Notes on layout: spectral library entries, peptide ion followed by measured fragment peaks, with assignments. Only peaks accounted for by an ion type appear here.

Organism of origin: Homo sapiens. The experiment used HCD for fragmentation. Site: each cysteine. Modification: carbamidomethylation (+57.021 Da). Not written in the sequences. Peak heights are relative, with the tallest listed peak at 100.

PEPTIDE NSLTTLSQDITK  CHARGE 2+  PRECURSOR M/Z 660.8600
  129.104=5 "y1-H2O"
  130.087=6 "y1-NH3"
  147.114=8 "y1"
  174.089=10 "a2"
  202.084=35 "b2"
  215.142=7 "int(LT)"
  248.162=8 "y2"
  297.158=14 "b3-H2O"
  298.142=6 "b3-NH3"
  315.170=65 "b3"
  398.212=7 "b4-H2O"
  416.219=10 "b4"
  604.336=9 "y5"
  691.368=73 "y6"
  804.455=31 "y7"
  905.508=67 "y8"
  1006.552=100 "y9"
  1119.635=11 "y10"
Match probability: 99%